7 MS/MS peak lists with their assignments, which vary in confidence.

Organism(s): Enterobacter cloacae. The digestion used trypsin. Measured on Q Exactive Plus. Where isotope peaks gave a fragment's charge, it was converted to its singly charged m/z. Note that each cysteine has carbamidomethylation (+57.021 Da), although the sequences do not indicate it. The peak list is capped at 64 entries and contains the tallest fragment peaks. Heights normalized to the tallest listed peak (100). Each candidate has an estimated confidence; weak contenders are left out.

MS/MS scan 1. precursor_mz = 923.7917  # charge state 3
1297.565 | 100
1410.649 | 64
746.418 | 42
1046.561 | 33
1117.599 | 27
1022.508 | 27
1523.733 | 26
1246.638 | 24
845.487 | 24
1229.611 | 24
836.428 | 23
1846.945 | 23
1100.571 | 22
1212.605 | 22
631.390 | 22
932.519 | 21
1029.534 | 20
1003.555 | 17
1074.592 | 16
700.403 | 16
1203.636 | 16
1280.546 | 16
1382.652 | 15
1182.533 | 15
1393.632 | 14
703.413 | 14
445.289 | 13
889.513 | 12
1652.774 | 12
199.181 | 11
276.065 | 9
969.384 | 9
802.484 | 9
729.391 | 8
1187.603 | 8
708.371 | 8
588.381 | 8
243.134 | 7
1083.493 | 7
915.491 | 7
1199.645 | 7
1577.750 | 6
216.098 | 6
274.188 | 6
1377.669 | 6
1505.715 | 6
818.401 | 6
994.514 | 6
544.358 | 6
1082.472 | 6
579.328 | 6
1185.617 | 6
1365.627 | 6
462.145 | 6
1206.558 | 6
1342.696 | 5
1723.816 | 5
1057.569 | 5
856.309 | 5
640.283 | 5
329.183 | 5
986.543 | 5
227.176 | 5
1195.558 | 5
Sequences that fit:
#1 NTLLHEQWCDLLEANSVDSVK[Carbamyl]VR (confidence 0.90)
Mass error: -0.7 ppm
Explained intensity: 74%
Species: Enterobacter cloacae
Marked peaks: [(199.181, "int. LL-CO"), (216.098, "b2"), (227.176, "int. LL"), (243.134, "int. LE"), (274.188, "y2"), (276.065, "int. CD"), (329.183, "b3"), (445.289, "y3"), (462.145, "int. WCD"), (544.358, "y4"), (579.328, "b5"), (631.390, "y5"), (640.283, "b10-H2O(2+)"), (708.371, "b6"), (729.391, "y6-NH3"), (746.418, "y6"), (836.428, "b7"), (845.487, "y7"), (915.491, "y8-NH3"), (932.519, "y8"), (994.514, "a8"), (1022.508, "b8"), (1029.534, "y9-NH3"), (1046.561, "y9"), (1100.571, "y10-NH3"), (1117.599, "y10"), (1182.533, "b9"), (1229.611, "y11-NH3"), (1246.638, "y11"), (1280.546, "b10-NH3"), (1297.565, "b10"), (1342.696, "y12-NH3"), (1382.652, "a11"), (1393.632, "b11-NH3"), (1410.649, "b11"), (1505.715, "b12-H2O"), (1523.733, "b12"), (1652.774, "b13"), (1723.816, "b14")]

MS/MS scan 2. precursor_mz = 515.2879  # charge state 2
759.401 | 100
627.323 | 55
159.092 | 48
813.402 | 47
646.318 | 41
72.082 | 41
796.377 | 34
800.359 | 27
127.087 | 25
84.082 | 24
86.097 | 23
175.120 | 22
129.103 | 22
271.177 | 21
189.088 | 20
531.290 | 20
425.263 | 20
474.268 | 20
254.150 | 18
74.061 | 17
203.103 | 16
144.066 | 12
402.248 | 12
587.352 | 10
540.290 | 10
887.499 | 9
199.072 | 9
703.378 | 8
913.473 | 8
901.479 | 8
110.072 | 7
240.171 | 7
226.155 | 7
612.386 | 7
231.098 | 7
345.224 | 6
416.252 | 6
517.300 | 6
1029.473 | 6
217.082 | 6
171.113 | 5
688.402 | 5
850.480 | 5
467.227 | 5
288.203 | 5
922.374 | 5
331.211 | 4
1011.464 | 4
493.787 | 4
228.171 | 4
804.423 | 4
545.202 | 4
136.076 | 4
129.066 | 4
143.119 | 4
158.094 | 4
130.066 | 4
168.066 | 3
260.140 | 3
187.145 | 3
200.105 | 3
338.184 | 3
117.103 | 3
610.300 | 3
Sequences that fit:
#1 VK[Carbamyl]LDEAGVR (confidence 0.80)
#2 [Carbamyl]-VKLDEAGVR (confidence 0.05)
Species: Enterobacter cloacae
Marked peaks for the first candidate: [(72.082, "Imm-V"), (86.097, "Imm-L/I"), (158.094, "y1-NH3"), (175.120, "y1"), (254.150, "b2-NH3"), (271.177, "b2"), (331.211, "y3"), (402.248, "y4"), (531.290, "y5"), (646.318, "y6"), (759.401, "y7"), (913.473, "y8-NH3")]

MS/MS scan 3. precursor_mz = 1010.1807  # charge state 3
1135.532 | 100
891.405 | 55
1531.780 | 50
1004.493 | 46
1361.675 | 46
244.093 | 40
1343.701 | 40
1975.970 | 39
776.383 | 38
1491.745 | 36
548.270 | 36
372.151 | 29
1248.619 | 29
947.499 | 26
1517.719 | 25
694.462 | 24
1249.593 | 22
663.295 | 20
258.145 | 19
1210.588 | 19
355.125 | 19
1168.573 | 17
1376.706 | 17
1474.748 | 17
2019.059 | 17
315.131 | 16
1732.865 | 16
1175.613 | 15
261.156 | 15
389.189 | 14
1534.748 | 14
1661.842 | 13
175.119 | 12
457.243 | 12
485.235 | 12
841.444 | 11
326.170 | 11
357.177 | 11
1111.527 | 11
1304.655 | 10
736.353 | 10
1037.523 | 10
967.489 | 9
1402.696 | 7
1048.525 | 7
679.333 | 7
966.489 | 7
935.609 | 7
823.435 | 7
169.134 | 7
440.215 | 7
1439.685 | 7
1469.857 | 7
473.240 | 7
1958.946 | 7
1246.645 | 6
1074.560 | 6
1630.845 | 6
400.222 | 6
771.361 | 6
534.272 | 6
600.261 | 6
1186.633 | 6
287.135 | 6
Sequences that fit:
#1 DKGYLVSGDIVIVTQGDVMSTIGSTNTTR with an M+1 precursor (confidence 0.70)
Marked peaks: [(175.119, "y1"), (473.240, "y4-H2O"), (679.333, "y6"), (736.353, "y7"), (823.435, "b16(2+)"), (1037.523, "y10"), (1048.525, "b10"), (1168.573, "y11"), (1376.706, "b27(2+)"), (1439.685, "y14")]

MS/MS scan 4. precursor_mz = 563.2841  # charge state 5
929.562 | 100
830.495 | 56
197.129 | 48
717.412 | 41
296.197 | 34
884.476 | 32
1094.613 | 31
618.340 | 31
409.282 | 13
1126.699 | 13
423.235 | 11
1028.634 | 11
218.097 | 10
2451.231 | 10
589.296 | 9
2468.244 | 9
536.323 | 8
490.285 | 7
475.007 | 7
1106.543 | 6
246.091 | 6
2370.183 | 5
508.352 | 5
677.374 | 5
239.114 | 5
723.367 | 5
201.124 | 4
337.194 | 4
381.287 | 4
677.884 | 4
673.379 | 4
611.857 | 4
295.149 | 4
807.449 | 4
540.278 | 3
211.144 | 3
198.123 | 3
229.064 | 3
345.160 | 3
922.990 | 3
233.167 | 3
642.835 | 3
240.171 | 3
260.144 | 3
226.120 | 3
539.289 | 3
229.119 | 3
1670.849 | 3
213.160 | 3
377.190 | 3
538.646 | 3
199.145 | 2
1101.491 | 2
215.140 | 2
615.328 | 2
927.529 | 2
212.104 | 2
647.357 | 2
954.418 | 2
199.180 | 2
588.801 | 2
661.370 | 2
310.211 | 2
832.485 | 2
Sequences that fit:
#1 NMVVDTHTAN[Deamidated]DFIMKPLPNHLFTR (confidence 0.75)
Marked peaks: [(218.097, "a2"), (229.064, "b2-NH3"), (246.091, "b2"), (337.194, "y5(2+)"), (345.160, "b3"), (423.235, "y3"), (536.323, "y4"), (611.857, "y10(2+)"), (615.328, "y15(3+)"), (673.379, "y5"), (677.374, "y11(2+)"), (807.449, "y13(2+)"), (884.476, "y7"), (1094.613, "y9"), (2451.231, "y21-NH3"), (2468.244, "y21")]

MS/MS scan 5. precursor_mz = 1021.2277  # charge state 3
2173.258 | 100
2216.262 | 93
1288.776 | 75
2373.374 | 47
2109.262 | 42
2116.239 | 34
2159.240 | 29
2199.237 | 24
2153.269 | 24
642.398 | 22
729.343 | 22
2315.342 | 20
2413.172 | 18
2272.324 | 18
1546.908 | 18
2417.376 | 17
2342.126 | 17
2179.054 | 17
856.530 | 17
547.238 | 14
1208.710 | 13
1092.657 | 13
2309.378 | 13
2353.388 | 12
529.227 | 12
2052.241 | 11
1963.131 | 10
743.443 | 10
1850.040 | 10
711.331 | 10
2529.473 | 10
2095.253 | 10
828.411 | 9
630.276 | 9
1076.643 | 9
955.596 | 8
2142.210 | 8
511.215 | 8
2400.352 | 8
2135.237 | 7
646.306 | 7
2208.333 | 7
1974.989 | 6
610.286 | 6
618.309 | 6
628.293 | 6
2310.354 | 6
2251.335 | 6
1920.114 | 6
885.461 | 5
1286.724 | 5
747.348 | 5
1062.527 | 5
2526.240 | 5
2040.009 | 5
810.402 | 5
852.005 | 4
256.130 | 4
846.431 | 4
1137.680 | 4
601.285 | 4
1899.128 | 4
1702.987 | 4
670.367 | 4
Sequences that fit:
#1 VSSSEGVTVGPVLM[Oxidation]GVSK[Carbamyl]PVHVLTPIASVR (confidence 0.90)
Mass error: -0.9 ppm
Explained intensity: 50%
Species: Enterobacter cloacae
Marked peaks: [(256.130, "b3-H2O"), (529.227, "b6-H2O"), (547.238, "b6"), (618.309, "a7"), (628.293, "b7-H2O"), (642.398, "y6"), (646.306, "b7"), (729.343, "b8-H2O"), (743.443, "y7"), (747.348, "b8"), (828.411, "b9-H2O"), (846.431, "b9"), (852.005, "y16(2+)"), (856.530, "y8"), (955.596, "y9"), (1092.657, "y10"), (1208.710, "y23(2+)"), (1286.724, "y25(2+)"), (1288.776, "y12"), (1546.908, "y14"), (1702.987, "y16"), (1850.040, "y17"), (1899.128, "y18-CH4SO"), (1963.131, "y18"), (2095.253, "y20-CH4SO"), (2142.210, "y20-NH3"), (2159.240, "y20"), (2199.237, "y21-NH3"), (2216.262, "y21"), (2251.335, "y22-CH4SO"), (2315.342, "y22")]

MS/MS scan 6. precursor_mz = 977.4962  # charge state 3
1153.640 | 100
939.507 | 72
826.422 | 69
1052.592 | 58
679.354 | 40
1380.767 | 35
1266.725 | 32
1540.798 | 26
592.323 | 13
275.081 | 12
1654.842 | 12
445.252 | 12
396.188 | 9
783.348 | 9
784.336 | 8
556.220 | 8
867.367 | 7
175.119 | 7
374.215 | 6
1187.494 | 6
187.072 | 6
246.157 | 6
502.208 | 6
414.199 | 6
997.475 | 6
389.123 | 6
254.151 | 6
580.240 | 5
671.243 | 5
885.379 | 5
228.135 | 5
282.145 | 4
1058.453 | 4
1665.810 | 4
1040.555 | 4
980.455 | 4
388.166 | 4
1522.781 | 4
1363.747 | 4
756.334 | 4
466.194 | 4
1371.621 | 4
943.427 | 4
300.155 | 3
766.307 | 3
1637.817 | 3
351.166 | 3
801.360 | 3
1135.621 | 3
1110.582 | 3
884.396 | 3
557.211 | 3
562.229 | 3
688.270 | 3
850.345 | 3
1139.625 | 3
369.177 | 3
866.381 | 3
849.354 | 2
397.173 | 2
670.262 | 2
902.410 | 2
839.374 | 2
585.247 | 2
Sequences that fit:
#1 LRPFGDSGPLVLSFAALEDYYQEQGR with an M+2 precursor (confidence 0.70)
Marked peaks: [(175.119, "y1"), (585.247, "y9-H2O(2+)"), (943.427, "y7"), (1040.555, "b10"), (1058.453, "y8"), (1139.625, "b11"), (1187.494, "y9"), (1371.621, "y11")]

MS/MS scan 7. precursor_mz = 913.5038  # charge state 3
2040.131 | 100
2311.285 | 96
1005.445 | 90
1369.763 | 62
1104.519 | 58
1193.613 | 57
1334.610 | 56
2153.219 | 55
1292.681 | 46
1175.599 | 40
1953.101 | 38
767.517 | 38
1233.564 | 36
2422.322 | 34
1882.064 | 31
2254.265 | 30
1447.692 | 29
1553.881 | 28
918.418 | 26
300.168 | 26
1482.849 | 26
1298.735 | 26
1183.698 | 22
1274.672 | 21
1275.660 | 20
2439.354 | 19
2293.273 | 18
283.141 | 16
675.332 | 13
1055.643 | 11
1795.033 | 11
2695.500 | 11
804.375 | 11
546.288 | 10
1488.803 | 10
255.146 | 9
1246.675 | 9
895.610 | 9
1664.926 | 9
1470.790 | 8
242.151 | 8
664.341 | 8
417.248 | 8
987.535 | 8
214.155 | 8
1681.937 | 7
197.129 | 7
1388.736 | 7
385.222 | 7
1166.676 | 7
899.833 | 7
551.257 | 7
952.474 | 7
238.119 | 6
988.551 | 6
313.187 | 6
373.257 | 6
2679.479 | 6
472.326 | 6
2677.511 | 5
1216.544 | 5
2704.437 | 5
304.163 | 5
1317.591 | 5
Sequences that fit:
#1 AGK[Carbamyl]QGTLSASLQAIADQCKPVVVVVR (confidence 0.90)
Mass error: -0.5 ppm
Explained intensity: 53%
Species: Enterobacter cloacae
Marked peaks: [(197.129, "int. PV"), (214.155, "int. LQ-CO"), (242.151, "int. LQ"), (283.141, "b3-NH3"), (300.168, "b3"), (313.187, "int. LQA"), (373.257, "y3"), (472.326, "y4"), (767.517, "y7"), (895.610, "y8"), (1055.643, "y9"), (1166.676, "y10-NH3"), (1183.698, "y10"), (1298.735, "y11"), (1369.763, "parent(2+)"), (1482.849, "y13"), (1553.881, "y14"), (1664.926, "y15-NH3"), (1681.937, "y15"), (1795.033, "y16"), (1882.064, "y17"), (1953.101, "y18"), (2040.131, "y19"), (2153.219, "y20"), (2254.265, "y21"), (2293.273, "y22-H2O"), (2311.285, "y22"), (2422.322, "y23-NH3"), (2439.354, "y23")]